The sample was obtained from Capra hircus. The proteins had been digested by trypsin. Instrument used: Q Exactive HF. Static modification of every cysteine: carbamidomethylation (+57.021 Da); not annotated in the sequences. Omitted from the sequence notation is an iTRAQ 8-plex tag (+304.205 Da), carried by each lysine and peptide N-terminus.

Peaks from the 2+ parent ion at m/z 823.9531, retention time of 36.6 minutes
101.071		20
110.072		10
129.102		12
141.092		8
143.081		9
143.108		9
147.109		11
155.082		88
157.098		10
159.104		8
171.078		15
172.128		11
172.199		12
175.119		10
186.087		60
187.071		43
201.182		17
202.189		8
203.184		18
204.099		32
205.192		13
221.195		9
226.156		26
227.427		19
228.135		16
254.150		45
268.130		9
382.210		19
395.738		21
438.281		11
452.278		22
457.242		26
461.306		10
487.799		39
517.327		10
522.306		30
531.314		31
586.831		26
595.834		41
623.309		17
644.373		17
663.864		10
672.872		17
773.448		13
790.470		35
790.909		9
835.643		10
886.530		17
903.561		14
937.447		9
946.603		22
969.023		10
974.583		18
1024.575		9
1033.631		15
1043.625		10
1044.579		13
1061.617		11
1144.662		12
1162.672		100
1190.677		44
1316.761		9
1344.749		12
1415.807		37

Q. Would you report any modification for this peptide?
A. No.

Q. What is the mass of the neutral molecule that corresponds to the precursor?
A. Applying (m/z − 1.00728) × 2 yields 1645.892 Da.

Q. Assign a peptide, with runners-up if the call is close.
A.
- RLSELASEPGVQG (high)

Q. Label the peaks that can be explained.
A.
| m/z | ion |
|---|---|
| 204.099 | y2 +QG |
| 457.242 | y5 +PGV |
| 461.306 | b1 +R |
| 790.470 | b4 +LSE |
| 903.561 | b5 +L |
| 974.583 | b6 +A |
| 487.799 | b6++ |
| 1061.617 | b7 +S |
| 531.314 | b7++ |
| 1190.677 | b8 +E |
| 595.834 | b8++ |
| 644.373 | b9++ +P |
| 1344.749 | b10 +G |
| 672.872 | b10++ |
| 186.087 | y2-H2O |
| 187.071 | y2-NH3 |
| 773.448 | b4-NH3 |
| 886.530 | b5-NH3 |
| 1043.625 | b7-H2O |
| 1044.579 | b7-NH3 |
| 522.306 | b7-H2O++ |
| 586.831 | b8-H2O++ |
| 663.864 | b10-H2O++ |
| 1033.631 | a7 |
| 1162.672 | a8 |
| 254.150 | int PGV |
| 382.210 | int PGVQ |
| 101.071 | imm. Q |

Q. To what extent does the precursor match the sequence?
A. Theory gives m/z 823.9544; the error is then -1.6 ppm.

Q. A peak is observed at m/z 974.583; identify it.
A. The identity of the m/z 974.583 peak is b6: the first 6 residues (RLSELA), charge 1+.

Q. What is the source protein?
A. Molecule interacting with CasL protein 1 (A0A8C2RZP9), residues 1079 to 1091 (not unique: other genes encoding it, 4).